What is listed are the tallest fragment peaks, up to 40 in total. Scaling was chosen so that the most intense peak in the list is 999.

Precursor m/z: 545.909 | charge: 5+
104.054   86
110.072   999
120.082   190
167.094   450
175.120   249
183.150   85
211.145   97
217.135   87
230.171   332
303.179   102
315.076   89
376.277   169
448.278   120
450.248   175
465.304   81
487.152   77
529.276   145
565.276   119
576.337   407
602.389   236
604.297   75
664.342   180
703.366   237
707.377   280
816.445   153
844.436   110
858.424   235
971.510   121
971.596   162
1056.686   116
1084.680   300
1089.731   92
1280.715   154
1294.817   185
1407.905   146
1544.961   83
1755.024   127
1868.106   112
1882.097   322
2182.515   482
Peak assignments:
y1 +R	175.120
y2 +Q	303.179
y3 +F	450.248
y4 +D	565.276
y5 +V	664.342
y6 +H[+57.0215]	858.424
y7 +L	971.510
y10 +PLV	1280.715
y13 +PFK[+229.1629]	1882.097
b2 +[+229.1629]-AF	448.278
b3 +Q	576.337
b4 +M	707.377
b5 +H	844.436
b11	1755.024
b12 +L	1868.106
a5	816.445
internal PL-CO	183.150
internal PL	211.145
internal PFK[+229.1629]	602.389
imm(M)	104.054
imm(H)	110.072
imm(F)	120.082
whole tag	230.171
ID: [+229.1629]-AFQMHPFK[+229.1629]PLVLH[+57.0215]VDFQR, probability 0.90
Mods: a TMT 6/10/11-plex tag on the N-terminus, a TMT 6/10/11-plex tag on K8 and carbamidomethylation on H13
Chemical formula: C123[13C]8H199N31[15N]2O28S
Monoisotopic mass: 2724.5092 Da
Bonds covered: 12 of 17
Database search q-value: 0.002
Organism: Cupriavidus necator
Measured neutral mass: 2724.509 Da
Order not shown by the fragments: A1-F2, P6-K8, P9-V11

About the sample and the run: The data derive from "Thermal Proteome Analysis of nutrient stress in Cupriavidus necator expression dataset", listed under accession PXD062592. The sample is from Cupriavidus necator H16. Sample details: strain: H16; material: cells. Protein cleavage by trypsin. The instrument used was Q Exactive. The peak lists were processed by MaxQuant, which moves fragments of known charge to their 1+ m/z.